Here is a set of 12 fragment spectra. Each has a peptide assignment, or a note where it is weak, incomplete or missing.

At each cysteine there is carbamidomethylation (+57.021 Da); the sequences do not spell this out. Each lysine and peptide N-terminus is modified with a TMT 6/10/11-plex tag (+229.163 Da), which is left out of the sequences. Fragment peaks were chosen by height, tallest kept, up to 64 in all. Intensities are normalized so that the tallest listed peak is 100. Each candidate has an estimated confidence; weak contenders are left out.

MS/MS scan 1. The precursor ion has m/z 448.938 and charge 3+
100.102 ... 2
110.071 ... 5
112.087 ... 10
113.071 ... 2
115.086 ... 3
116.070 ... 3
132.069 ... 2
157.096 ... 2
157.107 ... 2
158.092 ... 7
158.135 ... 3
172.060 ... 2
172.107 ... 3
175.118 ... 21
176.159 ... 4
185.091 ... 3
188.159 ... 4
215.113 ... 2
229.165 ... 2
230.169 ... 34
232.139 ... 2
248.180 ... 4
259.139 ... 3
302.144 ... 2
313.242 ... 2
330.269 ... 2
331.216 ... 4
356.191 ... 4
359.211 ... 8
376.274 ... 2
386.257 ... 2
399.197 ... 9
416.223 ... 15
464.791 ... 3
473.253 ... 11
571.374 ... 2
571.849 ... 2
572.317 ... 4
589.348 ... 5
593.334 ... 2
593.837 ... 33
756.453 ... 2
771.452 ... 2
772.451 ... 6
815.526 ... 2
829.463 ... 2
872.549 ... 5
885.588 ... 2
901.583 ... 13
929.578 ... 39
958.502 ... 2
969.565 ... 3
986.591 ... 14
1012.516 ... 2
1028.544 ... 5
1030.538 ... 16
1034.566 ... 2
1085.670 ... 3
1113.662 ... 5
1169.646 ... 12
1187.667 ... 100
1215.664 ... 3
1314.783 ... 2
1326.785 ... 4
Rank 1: ENVKPSGR
Confidence in the match: near certain
Modified residues: only the fixed ones
Theoretical neutral mass: 1343.7927 Da
Intensity explained: 45%
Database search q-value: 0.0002
Protein's organism: Nematostella vectensis
Annotated peaks:
929.578  b4
230.169  cleaved tag
175.118  y1
416.223  y4
986.591  y7
901.583  a4
473.253  b2
112.087  imm(R-NH3)
399.197  y4-NH3
359.211  b1
158.092  y1-NH3
872.549  y6
1113.662  b6
572.317  b3
331.216  a1
1085.670  a6
969.565  y7-NH3
232.139  y2
215.113  y2-NH3
302.144  y3-NH3
756.453  y5-NH3
157.107  y1-H2O
571.374  internal NVK

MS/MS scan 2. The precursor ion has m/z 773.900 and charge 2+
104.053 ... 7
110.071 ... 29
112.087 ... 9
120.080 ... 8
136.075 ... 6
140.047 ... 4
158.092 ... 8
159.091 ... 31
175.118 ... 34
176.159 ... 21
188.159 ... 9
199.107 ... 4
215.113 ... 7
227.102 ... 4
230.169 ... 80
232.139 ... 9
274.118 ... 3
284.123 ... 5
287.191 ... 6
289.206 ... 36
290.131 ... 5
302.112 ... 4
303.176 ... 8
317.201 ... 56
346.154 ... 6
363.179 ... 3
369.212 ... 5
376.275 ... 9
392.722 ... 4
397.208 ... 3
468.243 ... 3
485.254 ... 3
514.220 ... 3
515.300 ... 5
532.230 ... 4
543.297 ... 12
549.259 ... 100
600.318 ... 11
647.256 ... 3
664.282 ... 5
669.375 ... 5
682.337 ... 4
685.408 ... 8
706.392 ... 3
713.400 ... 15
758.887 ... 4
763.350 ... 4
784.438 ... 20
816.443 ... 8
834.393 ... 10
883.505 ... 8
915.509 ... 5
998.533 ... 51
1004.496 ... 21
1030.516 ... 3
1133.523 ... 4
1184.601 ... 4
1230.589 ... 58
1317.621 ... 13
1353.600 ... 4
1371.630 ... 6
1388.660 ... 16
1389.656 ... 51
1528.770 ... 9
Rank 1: SPEGIAVDWMGR
Confidence in the match: near certain
Modified residues: only the fixed ones
Theoretical neutral mass: 1545.7813 Da
Intensity explained: 72%
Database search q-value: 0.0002
Annotated peaks:
549.259  y4
230.169  cleaved tag
1230.589  y11
317.201  b1
998.533  b8
289.206  a1
175.118  y1
159.091  imm(W)
1004.496  y9
784.438  b6
713.400  b5
543.297  b3
600.318  b4
834.393  y7
112.087  imm(R-NH3)
232.139  y2
158.092  y1-NH3
685.408  a5
883.505  b7
215.113  y2-NH3
104.053  imm(M)
346.154  y3-NH3
284.123  internal PEG
515.300  a3
664.282  y5
302.112  internal DW
532.230  y4-NH3
227.102  internal PE
1184.601  b9
199.107  internal PE-CO
763.350  y6
363.179  y3
468.243  internal PEGIA
647.256  y5-NH3
397.208  internal PEGI
274.118  internal DW-CO

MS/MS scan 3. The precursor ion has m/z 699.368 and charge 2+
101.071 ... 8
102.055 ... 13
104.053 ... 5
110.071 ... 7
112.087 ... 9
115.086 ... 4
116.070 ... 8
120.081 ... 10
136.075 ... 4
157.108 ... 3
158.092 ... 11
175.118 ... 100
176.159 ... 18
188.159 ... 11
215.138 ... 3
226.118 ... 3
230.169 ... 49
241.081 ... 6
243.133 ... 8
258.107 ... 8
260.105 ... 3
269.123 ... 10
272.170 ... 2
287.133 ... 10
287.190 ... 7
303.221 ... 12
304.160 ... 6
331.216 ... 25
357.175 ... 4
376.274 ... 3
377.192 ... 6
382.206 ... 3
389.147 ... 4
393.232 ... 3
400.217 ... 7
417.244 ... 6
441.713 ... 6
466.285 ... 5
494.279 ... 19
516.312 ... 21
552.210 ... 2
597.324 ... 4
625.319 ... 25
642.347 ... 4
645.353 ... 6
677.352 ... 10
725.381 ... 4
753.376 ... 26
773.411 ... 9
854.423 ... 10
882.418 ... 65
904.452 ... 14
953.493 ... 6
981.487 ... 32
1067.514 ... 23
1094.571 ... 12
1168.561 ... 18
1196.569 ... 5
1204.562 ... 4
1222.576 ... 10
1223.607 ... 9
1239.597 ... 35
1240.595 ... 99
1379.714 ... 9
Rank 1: TYMQEVLER
Confidence in the match: near certain
Modified residues: only the fixed ones
Theoretical neutral mass: 1396.7223 Da
Intensity explained: 66%
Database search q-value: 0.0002
Protein's organism: Nematostella vectensis
Annotated peaks:
175.118  y1
882.418  b5
230.169  cleaved tag
981.487  b6
753.376  b4
331.216  b1
625.319  b3
1067.514  y8
516.312  y4
494.279  b2
904.452  y7
102.055  imm(E)
1094.571  b7
303.221  a1
158.092  y1-NH3
854.423  a5
287.133  y2-NH3
112.087  imm(R-NH3)
1223.607  b8
773.411  y6
101.071  imm(Q)
258.107  internal QE
243.133  internal LE
400.217  y3-NH3
304.160  y2
953.493  a6
645.353  y5
417.244  y3
104.053  imm(M)
466.285  a2
136.075  imm(Y)
725.381  a4
389.147  internal MQE
597.324  a3
357.175  internal QEV
215.138  internal LE-CO
157.108  y1-H2O
260.105  internal MQ
552.210  internal YMQE

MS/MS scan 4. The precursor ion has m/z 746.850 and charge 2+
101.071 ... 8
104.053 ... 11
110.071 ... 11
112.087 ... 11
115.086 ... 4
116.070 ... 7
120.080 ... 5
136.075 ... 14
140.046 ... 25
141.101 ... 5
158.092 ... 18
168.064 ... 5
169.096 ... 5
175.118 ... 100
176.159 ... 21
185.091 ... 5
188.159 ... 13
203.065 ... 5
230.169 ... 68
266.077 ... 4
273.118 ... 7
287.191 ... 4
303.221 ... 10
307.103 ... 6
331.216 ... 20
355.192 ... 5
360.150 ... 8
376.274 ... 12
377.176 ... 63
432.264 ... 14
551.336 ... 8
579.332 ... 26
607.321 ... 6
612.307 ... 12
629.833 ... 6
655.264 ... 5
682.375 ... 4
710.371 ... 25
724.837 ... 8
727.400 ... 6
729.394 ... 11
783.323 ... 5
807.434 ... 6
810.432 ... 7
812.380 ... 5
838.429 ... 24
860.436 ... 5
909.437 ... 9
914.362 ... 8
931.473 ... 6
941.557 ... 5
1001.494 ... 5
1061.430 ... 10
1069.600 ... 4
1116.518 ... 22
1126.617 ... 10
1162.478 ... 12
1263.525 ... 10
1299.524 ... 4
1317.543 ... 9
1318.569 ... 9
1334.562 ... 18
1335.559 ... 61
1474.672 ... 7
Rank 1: TTFMQYDSDR
Confidence in the match: near certain
Modified residues: only the fixed ones
Theoretical neutral mass: 1491.6867 Da
Intensity explained: 61%
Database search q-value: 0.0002
Protein's organism: Nematostella vectensis
Annotated peaks:
175.118  y1
230.169  cleaved tag
377.176  y3
579.332  b3
710.371  b4
838.429  b5
1116.518  b7
331.216  b1
158.092  y1-NH3
432.264  b2
136.075  imm(Y)
1162.478  y9
104.053  imm(M)
112.087  imm(R-NH3)
1061.430  y8
303.221  a1
1318.569  b9
914.362  y7
551.336  a3
360.150  y3-NH3
101.071  imm(Q)
273.118  y2-NH3
810.432  a5
655.264  y5
1001.494  b6
203.065  internal DS
120.080  imm(F)
783.323  y6
682.375  a4

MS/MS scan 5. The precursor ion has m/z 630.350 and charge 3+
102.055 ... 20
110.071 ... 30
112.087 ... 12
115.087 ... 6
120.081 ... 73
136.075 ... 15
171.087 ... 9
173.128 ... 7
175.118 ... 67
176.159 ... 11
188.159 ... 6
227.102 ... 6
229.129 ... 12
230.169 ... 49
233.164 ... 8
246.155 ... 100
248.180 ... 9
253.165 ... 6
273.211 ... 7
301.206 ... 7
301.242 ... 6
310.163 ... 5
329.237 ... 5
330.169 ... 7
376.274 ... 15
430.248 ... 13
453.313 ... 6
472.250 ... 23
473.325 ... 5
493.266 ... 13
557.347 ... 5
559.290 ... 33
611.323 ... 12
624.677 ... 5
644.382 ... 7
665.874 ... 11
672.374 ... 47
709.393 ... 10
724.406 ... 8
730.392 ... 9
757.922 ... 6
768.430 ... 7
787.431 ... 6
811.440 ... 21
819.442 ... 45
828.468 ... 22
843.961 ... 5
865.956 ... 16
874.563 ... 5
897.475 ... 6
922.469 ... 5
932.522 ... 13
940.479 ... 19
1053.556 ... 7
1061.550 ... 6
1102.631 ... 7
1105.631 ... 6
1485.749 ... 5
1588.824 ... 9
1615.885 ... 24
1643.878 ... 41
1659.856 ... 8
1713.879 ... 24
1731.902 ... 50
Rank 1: AEELFLESIRPEAR
Confidence in the match: near certain
Modified residues: only the fixed ones
Theoretical neutral mass: 1888.0257 Da
Intensity explained: 69%
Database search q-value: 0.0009
Protein's organism: Nematostella vectensis
Annotated peaks:
246.155  y2
120.081  imm(F)
175.118  y1
230.169  cleaved tag
672.374  b4
819.442  b5
1643.878  b12
559.290  b3
1615.885  a12
472.250  y4
828.468  y7
811.440  y7-NH3
102.055  imm(E)
940.479  y8-NH3
430.248  b2
932.522  b6
611.323  y5-NH3
229.129  y2-NH3
112.087  imm(R-NH3)
665.874  y11^2+
709.393  b10^2+
730.392  y12^2+
1588.824  y13
724.406  y6-NH3
1053.556  y9-NH3
301.206  b1
644.382  a4
273.211  a1
227.102  internal PE
757.922  b11^2+
624.677  precursor-NH3^3+

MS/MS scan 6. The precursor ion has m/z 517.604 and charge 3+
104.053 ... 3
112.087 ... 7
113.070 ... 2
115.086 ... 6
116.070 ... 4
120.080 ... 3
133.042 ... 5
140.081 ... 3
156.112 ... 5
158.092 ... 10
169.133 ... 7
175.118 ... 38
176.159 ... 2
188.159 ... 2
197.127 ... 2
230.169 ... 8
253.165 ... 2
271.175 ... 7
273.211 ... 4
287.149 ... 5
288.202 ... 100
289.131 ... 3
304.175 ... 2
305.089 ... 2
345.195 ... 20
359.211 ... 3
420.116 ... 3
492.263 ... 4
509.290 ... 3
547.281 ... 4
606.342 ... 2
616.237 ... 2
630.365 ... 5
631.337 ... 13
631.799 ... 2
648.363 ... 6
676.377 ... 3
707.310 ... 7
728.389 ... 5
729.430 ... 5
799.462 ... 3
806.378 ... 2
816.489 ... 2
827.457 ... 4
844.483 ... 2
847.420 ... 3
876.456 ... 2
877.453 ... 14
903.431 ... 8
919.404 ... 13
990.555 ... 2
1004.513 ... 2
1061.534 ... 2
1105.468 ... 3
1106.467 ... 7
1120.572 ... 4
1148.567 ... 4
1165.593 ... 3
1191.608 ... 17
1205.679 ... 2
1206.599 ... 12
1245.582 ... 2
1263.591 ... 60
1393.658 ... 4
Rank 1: DFRPVCGSDLR
Confidence in the match: near certain
Modified residues: only the fixed ones
Theoretical neutral mass: 1549.7874 Da
Intensity explained: 73%
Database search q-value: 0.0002
Protein's organism: Nematostella vectensis
Annotated peaks:
288.202  y2
1263.591  b9
175.118  y1
345.195  b1
631.337  b3-NH3
1206.599  y10
158.092  y1-NH3
903.431  y8
230.169  cleaved tag
271.175  y2-NH3
169.133  internal PV-CO
112.087  imm(R-NH3)
707.310  y6
648.363  b3
133.042  imm(C(cam))
728.389  b4-NH3
547.281  y5
1148.567  b8
492.263  b2
1120.572  a8
827.457  b5-NH3
420.116  internal CGSD
120.080  imm(F)
304.175  internal FR
616.237  internal PVCGSD
1061.534  b7
816.489  a5
1245.582  b9-H2O
806.378  y7
844.483  b5
1004.513  b6
305.089  internal CGS
197.127  internal PV

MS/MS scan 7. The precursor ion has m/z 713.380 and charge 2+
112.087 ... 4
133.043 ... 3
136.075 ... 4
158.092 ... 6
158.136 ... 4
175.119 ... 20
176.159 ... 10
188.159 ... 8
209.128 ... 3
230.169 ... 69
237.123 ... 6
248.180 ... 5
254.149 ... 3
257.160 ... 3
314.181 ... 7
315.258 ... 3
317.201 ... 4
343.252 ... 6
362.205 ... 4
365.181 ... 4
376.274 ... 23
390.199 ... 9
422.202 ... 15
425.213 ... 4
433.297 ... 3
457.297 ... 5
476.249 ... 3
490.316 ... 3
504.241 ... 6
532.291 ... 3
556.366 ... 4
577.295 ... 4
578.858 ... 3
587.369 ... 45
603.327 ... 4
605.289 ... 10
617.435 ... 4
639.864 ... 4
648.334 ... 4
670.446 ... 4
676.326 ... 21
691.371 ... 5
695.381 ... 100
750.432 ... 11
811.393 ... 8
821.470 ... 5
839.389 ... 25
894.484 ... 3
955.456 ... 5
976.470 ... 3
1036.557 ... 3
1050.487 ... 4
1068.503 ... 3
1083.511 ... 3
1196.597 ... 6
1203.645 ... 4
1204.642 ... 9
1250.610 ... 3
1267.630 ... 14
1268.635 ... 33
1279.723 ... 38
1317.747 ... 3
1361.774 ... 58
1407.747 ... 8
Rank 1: CNTAYPNK
Confidence in the match: near certain
Modified residues: only the fixed ones
Theoretical neutral mass: 1424.7488 Da
Intensity explained: 37%
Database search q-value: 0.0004
Protein's organism: Nematostella vectensis
Annotated peaks:
230.169  cleaved tag
587.369  y3
839.389  b5
376.274  y1
676.326  b4
750.432  y4
605.289  b3
390.199  b1
811.393  a5
504.241  b2
821.470  y5
648.334  a4
577.295  a3
1050.487  b7
362.205  a1
136.075  imm(Y)
476.249  a2
133.043  imm(C(cam))
490.316  y2
1036.557  y7

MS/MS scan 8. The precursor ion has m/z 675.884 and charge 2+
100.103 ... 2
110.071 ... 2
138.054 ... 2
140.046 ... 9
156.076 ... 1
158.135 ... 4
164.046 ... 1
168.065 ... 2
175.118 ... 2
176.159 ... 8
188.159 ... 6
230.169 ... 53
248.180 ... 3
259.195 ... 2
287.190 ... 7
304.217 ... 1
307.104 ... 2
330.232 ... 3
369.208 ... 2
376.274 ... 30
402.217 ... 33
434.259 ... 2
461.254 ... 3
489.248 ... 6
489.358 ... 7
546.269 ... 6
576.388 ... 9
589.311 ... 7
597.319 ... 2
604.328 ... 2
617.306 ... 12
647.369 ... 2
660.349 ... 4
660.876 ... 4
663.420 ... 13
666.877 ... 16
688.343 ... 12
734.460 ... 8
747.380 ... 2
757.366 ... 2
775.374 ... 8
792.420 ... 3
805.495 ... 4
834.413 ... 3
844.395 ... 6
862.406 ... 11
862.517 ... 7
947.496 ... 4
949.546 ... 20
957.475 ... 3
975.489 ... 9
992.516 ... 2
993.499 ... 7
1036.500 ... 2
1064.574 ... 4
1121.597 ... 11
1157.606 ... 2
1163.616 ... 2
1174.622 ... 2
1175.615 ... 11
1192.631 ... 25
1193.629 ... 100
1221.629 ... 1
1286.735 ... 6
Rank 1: GDSGAASSLK
Confidence in the match: near certain
Modified residues: only the fixed ones
Theoretical neutral mass: 1349.7556 Da
Intensity explained: 57%
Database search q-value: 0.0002
Protein's organism: Nematostella vectensis
Annotated peaks:
230.169  cleaved tag
402.217  b2
376.274  y1
949.546  y8
666.877  precursor-H2O^2+
663.420  y4
688.343  b6
617.306  b5
862.406  b8
576.388  y3
975.489  b9
775.374  b7
734.460  y5
489.358  y2
589.311  a5
287.190  b1
862.517  y7
546.269  b4
489.248  b3
844.395  b8-H2O
805.495  y6
660.349  a6
1064.574  y9
947.496  a9
834.413  a8
957.475  b9-H2O
461.254  a3
259.195  a1
747.380  a7
757.366  b7-H2O

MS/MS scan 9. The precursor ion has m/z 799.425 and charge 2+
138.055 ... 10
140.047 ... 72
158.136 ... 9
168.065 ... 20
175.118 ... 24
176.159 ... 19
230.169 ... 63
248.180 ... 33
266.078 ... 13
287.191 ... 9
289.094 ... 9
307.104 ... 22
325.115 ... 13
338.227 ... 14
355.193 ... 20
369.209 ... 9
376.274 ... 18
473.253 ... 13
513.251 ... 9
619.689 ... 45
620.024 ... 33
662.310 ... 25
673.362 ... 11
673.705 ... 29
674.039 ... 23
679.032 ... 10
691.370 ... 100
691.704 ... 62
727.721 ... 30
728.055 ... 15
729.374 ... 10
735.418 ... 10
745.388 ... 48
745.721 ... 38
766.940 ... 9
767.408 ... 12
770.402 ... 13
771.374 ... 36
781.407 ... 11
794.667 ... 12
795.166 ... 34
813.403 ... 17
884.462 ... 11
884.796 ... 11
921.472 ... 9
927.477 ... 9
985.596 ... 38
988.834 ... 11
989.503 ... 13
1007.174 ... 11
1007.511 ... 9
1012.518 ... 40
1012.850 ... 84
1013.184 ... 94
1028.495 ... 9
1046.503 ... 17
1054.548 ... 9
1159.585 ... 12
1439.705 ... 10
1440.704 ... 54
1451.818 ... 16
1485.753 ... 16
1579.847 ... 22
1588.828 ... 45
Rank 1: NEAGQVCSFK
Confidence in the match: very likely
Modified residues: only the fixed ones
Theoretical neutral mass: 1596.8336 Da
Intensity explained: 8%
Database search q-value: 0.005
Protein's organism: Nematostella vectensis
Annotated peaks:
230.169  cleaved tag
376.274  y1
770.402  y4
473.253  b2
729.374  b5
1054.548  y7

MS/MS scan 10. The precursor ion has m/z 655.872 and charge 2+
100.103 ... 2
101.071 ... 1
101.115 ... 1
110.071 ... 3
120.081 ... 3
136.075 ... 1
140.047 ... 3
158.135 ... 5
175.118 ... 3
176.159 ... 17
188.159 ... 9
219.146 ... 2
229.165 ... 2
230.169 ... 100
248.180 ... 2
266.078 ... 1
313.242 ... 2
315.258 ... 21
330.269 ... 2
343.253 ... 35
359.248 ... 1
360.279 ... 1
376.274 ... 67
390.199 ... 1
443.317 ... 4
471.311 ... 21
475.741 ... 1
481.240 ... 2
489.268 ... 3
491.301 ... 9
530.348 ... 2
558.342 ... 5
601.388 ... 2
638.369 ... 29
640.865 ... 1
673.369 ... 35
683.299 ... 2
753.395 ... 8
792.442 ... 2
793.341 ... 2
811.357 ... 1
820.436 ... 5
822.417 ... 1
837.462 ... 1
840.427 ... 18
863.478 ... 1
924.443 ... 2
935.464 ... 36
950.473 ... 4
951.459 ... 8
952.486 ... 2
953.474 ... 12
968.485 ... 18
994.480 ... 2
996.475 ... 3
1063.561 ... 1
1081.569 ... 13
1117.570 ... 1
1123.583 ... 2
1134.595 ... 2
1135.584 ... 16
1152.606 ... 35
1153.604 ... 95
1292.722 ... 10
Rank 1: ISGADFDK
Confidence in the match: likely
Annotated peaks:
230.169  cleaved tag
376.274  y1
935.464  b7
673.369  b5
343.253  b1
638.369  y3
315.258  a1
968.485  y7
491.301  y2
951.459  y7-NH3
753.395  y4
820.436  b6
558.342  b4
950.473  y7-H2O
120.081  imm(F)
530.348  a4
792.442  a6
475.741  y7-H2O^2+
359.248  y1-NH3

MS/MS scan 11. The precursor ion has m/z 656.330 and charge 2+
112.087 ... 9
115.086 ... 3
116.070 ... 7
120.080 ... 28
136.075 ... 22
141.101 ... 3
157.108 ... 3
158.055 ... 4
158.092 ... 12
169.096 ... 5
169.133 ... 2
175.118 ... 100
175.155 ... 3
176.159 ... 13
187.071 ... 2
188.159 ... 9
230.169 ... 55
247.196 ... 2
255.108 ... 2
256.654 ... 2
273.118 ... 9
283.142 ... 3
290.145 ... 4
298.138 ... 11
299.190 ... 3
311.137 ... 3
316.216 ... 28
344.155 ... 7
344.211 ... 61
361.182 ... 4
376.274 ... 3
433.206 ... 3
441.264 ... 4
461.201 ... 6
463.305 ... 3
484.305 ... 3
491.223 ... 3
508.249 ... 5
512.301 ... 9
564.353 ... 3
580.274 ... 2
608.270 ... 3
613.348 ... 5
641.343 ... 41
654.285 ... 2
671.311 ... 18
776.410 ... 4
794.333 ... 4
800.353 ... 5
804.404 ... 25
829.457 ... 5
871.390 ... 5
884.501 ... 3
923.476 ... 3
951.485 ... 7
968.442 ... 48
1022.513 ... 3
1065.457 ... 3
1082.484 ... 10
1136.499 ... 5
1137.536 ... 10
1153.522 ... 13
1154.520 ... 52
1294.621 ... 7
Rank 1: NPAEYFADR
Confidence in the match: near certain
Modified residues: only the fixed ones
Theoretical neutral mass: 1310.6458 Da
Intensity explained: 76%
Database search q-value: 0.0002
Protein's organism: Nematostella vectensis
Annotated peaks:
175.118  y1
344.211  b1
230.169  cleaved tag
968.442  y8
641.343  b4
316.216  a1
120.080  imm(F)
804.404  b5
136.075  imm(Y)
671.311  y5
158.092  y1-NH3
298.138  internal PAE
1137.536  b8
112.087  imm(R-NH3)
273.118  y2-NH3
512.301  b3
344.155  y3-NH3
461.201  internal PAEY
613.348  a4
871.390  y7
169.096  internal PA
800.353  y6
508.249  y4
441.264  b2
776.410  a5
290.145  y2
361.182  y3
283.142  internal YF-CO
1022.513  b7
311.137  internal YF
141.101  internal PA-CO
484.305  a3
157.108  y1-H2O
491.223  y4-NH3
608.270  internal PAEYF
654.285  y5-NH3
187.071  internal AD

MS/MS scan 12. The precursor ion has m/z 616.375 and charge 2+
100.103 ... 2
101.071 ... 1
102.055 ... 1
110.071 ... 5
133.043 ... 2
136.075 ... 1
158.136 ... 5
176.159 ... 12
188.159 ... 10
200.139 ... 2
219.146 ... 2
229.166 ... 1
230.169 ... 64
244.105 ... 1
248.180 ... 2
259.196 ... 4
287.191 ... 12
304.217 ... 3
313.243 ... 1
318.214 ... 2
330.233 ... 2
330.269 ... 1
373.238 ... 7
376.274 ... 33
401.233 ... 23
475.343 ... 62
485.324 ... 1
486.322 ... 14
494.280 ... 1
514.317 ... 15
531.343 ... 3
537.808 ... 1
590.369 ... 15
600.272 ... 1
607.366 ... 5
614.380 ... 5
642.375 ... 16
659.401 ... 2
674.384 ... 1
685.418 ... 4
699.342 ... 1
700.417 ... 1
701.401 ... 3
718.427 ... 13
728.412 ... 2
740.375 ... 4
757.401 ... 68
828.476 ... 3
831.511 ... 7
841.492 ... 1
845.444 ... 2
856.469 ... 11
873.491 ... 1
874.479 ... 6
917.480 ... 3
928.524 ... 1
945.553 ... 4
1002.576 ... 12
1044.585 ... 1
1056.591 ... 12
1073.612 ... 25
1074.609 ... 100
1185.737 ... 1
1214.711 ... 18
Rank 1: GNLQDVK
Confidence in the match: near certain
Modified residues: only the fixed ones
Theoretical neutral mass: 1230.7338 Da
Intensity explained: 61%
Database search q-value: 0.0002
Protein's organism: Nematostella vectensis
Annotated peaks:
757.401  b5
230.169  cleaved tag
475.343  y2
376.274  y1
401.233  b2
642.375  b4
590.369  y3
514.317  b3
486.322  a3
718.427  y4
287.191  b1
856.469  b6
373.238  a2
831.511  y5
607.366  precursor-H2O^2+
614.380  a4
259.196  a1
945.553  y6
740.375  b5-NH3
828.476  a6
701.401  y4-NH3
928.524  y6-NH3
700.417  y4-H2O
101.071  imm(Q)

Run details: Organism of origin: Nematostella vectensis. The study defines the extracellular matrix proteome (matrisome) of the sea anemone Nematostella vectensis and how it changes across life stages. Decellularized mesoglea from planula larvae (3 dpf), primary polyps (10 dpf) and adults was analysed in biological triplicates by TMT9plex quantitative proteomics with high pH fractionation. Peptides were produced with trypsin as the protease. Measurements were performed with Q Exactive as the instrument.